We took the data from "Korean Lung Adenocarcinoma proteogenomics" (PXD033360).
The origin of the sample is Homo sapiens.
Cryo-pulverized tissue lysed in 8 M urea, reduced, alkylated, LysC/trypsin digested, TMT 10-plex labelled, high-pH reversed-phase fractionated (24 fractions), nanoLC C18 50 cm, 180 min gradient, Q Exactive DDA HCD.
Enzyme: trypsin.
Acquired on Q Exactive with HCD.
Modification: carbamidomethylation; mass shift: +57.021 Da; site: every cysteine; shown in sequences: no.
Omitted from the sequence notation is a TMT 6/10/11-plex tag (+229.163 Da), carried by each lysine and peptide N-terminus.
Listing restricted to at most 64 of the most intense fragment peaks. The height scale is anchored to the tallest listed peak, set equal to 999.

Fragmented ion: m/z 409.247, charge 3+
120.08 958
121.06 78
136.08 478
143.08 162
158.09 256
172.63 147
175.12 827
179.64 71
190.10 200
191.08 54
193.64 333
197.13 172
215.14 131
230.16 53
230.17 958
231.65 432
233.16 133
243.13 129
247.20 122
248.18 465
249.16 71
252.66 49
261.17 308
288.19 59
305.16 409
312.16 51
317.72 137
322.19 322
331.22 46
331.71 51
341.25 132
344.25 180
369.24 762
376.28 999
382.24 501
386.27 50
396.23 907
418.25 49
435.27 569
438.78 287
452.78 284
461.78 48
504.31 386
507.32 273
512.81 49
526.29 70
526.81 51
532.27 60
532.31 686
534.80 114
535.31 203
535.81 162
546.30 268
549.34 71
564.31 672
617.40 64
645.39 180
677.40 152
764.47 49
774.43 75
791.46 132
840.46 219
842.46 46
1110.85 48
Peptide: RYIEIFR 65% or RYIELFR 30%
I/L variants: identical fragment masses.
Peak annotations (best match):
120.08 958 Imm-F
121.06 78 ?
136.08 478 Imm-Y
143.08 162 ?
158.09 256 y1-NH3
172.63 147 ?
175.12 827 y1
179.64 71 ?
190.10 200 ?
191.08 54 ?
193.64 333 b1^2
197.13 172 ?
215.14 131 int. IE-CO
230.16 53 ?
230.17 958 tag ion
231.65 432 ?
233.16 133 ?
243.13 129 int. IE
247.20 122 ?
248.18 465 ?
249.16 71 ?
252.66 49 ?
261.17 308 ?
288.19 59 ?
305.16 409 y2-NH3
312.16 51 ?
317.72 137 ?
322.19 322 y2
331.22 46 ?
331.71 51 b3^2
341.25 132 ?
344.25 180 ?
369.24 762 ?
376.28 999 ?
382.24 501 ?
386.27 50 b1
396.23 907 b4^2
418.25 49 y3-NH3
435.27 569 y3
438.78 287 ?
452.78 284 b5^2
461.78 48 ?
504.31 386 ?
507.32 273 ?
512.81 49 ?
526.29 70 ?
526.81 51 ?
532.27 60 ?
532.31 686 b2-NH3
534.80 114 ?
535.31 203 ?
535.81 162 ?
546.30 268 y4-H2O
549.34 71 b2
564.31 672 y4
617.40 64 ?
645.39 180 b3-NH3
677.40 152 y5
764.47 49 ?
774.43 75 b4-NH3
791.46 132 b4
840.46 219 y6
842.46 46 ?
1110.85 48 ?